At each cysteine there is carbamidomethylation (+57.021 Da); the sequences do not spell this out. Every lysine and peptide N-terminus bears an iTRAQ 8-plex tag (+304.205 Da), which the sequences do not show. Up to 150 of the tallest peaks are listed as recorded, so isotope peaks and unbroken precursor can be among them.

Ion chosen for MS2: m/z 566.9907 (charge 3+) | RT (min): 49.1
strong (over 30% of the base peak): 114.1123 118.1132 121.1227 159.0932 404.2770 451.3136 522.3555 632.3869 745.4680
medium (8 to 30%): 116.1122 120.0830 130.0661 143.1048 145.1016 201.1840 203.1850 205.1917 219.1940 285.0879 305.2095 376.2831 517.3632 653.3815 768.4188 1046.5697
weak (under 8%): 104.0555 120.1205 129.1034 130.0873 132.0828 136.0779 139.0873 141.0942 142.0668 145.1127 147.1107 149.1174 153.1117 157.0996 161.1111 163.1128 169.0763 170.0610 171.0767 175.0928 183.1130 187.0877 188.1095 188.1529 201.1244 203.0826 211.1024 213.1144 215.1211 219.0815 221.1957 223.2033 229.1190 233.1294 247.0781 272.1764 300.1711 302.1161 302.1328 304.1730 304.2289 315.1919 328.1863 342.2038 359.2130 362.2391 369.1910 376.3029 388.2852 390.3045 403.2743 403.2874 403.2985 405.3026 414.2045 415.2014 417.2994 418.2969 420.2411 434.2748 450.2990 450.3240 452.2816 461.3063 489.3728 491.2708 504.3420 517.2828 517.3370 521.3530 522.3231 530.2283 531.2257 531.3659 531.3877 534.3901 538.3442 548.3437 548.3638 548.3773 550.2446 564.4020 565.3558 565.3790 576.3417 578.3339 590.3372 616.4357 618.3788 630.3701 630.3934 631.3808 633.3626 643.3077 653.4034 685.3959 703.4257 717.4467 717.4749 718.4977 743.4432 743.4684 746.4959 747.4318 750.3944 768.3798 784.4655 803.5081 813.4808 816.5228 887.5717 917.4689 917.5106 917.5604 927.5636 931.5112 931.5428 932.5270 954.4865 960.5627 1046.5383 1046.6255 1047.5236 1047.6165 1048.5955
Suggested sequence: VIDLWDMAK, firm
Theoretical neutral mass: 1697.9636 Da | Intensity explained: 57% | Cleavages seen: 8 of 8 | Protein: LDL receptor related protein associated protein 1 (LRPAP1, A0ABI7ZB08) | Position in protein: 413-421 | Taxon: Felis catus | Stretches of unproven order: none
Assigned peaks: 451.3136 = y1; 522.3555 = y2; 653.4034 = y3; 768.4188 = y4; 954.4865 = y5; 404.2770 = b1; 517.3632 = b2; 632.3869 = b3; 745.4680 = b4; 931.5428 = b5; 1046.5697 = b6; 504.3420 = y2-H2O; 750.3944 = y4-H2O; 376.2831 = a1; 489.3728 = a2; 717.4749 = a4; 203.0826 = MA internal; 159.0932 = immonium W; 305.2095 = intact tag; 114.1123 = reporter; 116.1122 = reporter; 118.1132 = reporter; 120.1205 = reporter; 121.1227 = reporter

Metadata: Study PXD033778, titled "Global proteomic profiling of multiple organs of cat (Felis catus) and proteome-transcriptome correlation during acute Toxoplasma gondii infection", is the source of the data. In terms of species, the sample is from Felis catus. Recorded for this sample: time: 7 days post-infection. Digest: trypsin. Mass spectrometer: TripleTOF 5600.